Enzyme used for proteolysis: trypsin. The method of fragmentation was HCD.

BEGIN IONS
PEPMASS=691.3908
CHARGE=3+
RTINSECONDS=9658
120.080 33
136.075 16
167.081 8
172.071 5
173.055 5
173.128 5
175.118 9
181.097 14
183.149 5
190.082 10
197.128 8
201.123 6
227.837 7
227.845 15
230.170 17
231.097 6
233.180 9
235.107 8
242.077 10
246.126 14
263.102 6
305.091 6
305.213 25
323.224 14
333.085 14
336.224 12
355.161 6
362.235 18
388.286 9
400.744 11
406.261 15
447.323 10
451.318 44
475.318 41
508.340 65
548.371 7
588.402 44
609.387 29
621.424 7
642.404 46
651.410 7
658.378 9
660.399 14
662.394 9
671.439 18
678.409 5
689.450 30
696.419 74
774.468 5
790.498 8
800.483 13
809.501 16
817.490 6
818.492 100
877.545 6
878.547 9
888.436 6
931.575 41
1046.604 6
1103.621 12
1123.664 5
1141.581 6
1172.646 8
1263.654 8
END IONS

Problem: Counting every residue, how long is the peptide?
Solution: Residue count: 14.

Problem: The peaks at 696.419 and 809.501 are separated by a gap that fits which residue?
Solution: The separation is 113.082, consistent with leucine or isoleucine (L/I) at residue mass 113.084.

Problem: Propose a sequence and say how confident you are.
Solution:
1) [TMTpro]-GIITEIN[Deamidated]GC[Carbamidomethyl]ISTGK[TMTpro] - firm, 99%

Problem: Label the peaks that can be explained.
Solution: y1 (451.318); y2 (508.340); y3 (609.387); y4 (696.419); y5 (809.501); y8 (1141.581); b1 (362.235); b2 (475.318); b3 (588.402); b4 (689.450); b5 (818.492); b6 (931.575); b7 (1046.604); b8 (1103.621); b9 (1263.654); y4-H2O (678.409); b4-H2O (671.439); b5-H2O (800.483); a2 (447.323); a5 (790.498); N[Deamidated]G internal (173.055); IS-CO internal (173.128); IS internal (201.123); TE internal (231.097); N[Deamidated]GC[Carbamidomethyl] internal (333.085); whole tag (305.213)

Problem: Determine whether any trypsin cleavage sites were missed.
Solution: No missed sites.

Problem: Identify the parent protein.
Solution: Serine/threonine-protein kinase RIO1 (RIOK1, Q9BRS2), residues 177 to 190.